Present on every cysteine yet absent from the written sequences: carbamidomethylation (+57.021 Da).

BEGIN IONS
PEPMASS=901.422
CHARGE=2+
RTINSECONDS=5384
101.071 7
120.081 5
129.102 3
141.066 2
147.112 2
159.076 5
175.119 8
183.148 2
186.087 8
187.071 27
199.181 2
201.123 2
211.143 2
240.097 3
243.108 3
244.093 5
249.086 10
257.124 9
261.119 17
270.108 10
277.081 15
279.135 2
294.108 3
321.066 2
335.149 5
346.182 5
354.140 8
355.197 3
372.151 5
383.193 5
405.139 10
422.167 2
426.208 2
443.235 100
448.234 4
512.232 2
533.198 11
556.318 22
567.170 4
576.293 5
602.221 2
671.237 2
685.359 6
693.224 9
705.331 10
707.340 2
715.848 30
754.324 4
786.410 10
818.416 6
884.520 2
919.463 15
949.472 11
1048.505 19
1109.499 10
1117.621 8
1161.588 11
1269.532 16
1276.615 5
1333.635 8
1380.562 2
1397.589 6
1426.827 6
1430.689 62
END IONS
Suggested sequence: GEGQPGDIETLEQLCR (high)
Modifications: only the fixed ones
Chemical formula: C73H120N22O29S
Matched intensity: 45%
Backbone bonds with an ion: 14 of 15
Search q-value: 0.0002
Measured neutral mass: 1800.829 Da
Order taken from the database: G1-E2
Annotation: 101.07 -> imm Q, 159.08 -> a2+, 175.12 -> y1+, 186.09 -> int GQ, 187.07 -> b2+, 244.09 -> b3+, 270.11 -> int PGD, 335.15 -> y2+, 354.14 -> b4-H2O+, 372.15 -> b4+, 383.19 -> int PGDI, 448.23 -> y3+, 512.23 -> int PGDIE, 576.29 -> y4+, 705.33 -> y5+, 707.34 -> y12-NH3++, 715.85 -> y12++, 818.42 -> y6+, 919.46 -> y7+, 1048.51 -> y8+, 1161.59 -> y9+, 1276.62 -> y10+, 1333.64 -> y11+, 1430.69 -> y12+

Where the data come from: Proteins were cut into peptides with trypsin. Mass spectrometer used: Q Exactive HF.